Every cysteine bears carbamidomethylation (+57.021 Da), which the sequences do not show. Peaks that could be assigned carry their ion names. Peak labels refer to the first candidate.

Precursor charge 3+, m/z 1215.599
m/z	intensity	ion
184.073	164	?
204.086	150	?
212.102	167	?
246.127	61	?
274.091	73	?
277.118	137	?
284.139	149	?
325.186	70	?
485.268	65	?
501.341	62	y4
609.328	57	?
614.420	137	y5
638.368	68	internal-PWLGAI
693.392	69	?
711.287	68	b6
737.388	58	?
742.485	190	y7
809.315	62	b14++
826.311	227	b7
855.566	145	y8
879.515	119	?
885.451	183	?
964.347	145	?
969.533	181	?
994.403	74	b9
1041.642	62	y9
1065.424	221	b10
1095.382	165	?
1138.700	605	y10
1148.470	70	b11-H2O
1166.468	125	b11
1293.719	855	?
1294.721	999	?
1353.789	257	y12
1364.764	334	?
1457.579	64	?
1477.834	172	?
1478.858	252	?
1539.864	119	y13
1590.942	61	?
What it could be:
  DCAVHQDPAATYQCIFEVWSQPWLGAIQLIK (fairly confident, 90%)
Elemental formula: C166H246N42O47S2 | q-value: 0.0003 | Order not shown by the fragments: D1-Q6, P8-A9, Y12-C14, I15-V18, S20-Q21, G25-A26, Q28-K31

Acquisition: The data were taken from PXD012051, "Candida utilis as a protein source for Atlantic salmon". Sample from Salmo salar. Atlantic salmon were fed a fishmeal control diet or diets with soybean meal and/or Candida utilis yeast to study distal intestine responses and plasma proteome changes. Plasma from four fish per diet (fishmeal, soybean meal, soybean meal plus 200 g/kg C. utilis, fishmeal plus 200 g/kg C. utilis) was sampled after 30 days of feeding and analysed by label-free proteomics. The sample: material: blood plasma. Proteins were cut into peptides with trypsin. Acquisition instrument: Q Exactive.